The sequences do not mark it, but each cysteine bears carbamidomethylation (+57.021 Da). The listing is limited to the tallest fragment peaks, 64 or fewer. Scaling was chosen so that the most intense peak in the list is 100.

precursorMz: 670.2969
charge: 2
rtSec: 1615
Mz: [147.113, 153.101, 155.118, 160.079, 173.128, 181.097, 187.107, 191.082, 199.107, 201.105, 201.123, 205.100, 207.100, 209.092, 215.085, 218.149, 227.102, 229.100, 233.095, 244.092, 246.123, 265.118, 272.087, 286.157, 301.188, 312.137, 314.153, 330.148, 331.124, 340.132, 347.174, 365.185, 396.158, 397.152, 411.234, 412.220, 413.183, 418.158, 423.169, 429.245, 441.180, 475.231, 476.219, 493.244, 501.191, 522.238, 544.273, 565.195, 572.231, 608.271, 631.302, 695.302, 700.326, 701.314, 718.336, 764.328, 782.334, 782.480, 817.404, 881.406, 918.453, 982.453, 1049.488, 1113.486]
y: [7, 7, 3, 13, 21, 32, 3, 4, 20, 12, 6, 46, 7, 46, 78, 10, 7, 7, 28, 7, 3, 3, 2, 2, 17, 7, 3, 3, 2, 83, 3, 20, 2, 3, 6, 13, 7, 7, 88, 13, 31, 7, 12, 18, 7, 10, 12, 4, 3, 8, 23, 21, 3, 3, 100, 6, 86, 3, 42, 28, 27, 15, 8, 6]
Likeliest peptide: EPMTVSSDQM[+15.9949]AK (confidence 0.99)
Elemental formula: C53H90N14O22S2
Precursor error: -0.2 ppm
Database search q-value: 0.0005
What each peak is:
* 147.113 = y1
* 199.107 = a2
* 201.123 = y2-17
* 209.092 = b2-18
* 218.149 = y2
* 227.102 = b2
* 301.188 = y3-64
* 330.148 = a3
* 331.124 = internal-SDQ
* 340.132 = b3-18
* 347.174 = y3-18
* 365.185 = y3
* 418.158 = internal-SSDQ
* 429.245 = y4-64
* 441.180 = b4-18
* 475.231 = y4-18
* 476.219 = y4-17
* 493.244 = y4
* 544.273 = y5-64
* 608.271 = y5
* 631.302 = y6-64
* 695.302 = y6
* 718.336 = y7-64
* 764.328 = y7-18
* 782.334 = y7
* 817.404 = y8-64
* 881.406 = y8
* 918.453 = y9-64
* 982.453 = y9
* 1049.488 = y10-64
* 1113.486 = y10

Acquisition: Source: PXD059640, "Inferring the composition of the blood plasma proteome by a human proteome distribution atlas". Biological source: Homo sapiens. The sample was digested using trypsin. Spectra were recorded on Q Exactive using HCD fragmentation.